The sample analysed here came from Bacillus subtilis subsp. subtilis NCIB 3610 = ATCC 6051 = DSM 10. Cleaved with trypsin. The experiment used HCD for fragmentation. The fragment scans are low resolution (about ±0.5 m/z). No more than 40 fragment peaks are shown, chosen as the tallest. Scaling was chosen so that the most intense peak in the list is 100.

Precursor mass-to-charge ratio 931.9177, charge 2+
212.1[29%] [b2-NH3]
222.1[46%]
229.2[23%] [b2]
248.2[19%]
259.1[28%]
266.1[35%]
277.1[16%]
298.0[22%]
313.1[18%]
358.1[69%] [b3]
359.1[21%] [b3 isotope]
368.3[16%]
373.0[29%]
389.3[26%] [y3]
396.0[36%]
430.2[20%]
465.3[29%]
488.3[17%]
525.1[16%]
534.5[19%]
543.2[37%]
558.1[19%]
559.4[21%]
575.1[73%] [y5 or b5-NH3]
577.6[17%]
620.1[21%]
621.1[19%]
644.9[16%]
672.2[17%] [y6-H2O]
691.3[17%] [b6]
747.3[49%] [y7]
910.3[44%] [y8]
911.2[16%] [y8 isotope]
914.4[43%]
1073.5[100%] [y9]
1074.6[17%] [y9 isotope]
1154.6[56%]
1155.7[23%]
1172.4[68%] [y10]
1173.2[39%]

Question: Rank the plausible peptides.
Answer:
1. NNEM[+15.9949]SVVYYGDGETIR: high, 99%

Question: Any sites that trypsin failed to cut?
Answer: None.